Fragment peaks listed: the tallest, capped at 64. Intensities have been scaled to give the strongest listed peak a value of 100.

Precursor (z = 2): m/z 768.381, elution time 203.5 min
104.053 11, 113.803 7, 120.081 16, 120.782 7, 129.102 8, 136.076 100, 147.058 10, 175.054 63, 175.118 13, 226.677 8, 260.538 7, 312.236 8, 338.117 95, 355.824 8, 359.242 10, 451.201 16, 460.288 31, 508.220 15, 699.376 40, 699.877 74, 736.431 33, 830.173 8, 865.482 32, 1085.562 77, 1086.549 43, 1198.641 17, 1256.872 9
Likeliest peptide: (+43.01)-MYLGYEYITAIR (fairly confident, 90%)
Modified residues: carbamylation on the N-terminus
Chemical formula: C71H106N16O20S
Calculated monoisotopic mass: 1534.7490 Da
Explained intensity: 68%
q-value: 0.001
Precursor neutral mass: 1534.747 Da
Fragment ions: immonium M (104.05) | immonium Y (136.08) | a1 (147.06) | b1 (175.05) | y1 (175.12) | b2 (338.12) | y3 (359.24) | b3 (451.20) | y4 (460.29) | b4 (508.22) | y6 (736.43) | y7 (865.48) | y9 (1085.56) | y10 (1198.64)

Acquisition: The material is from Macaca mulatta. CSF (50 µL) digested with LysC and trypsin by FASP, desalted on C18 STAGE tips. 1 µg peptides on EASY-nLC 1000, 50 cm C18 column, 270 min gradient, Q Exactive, top 10 fragmentation, label-free quantification. Recorded for this sample: material: cerebrospinal fluid. Proteolysis was carried out with trypsin. The instrument was Q Exactive, and the fragmentation method was HCD.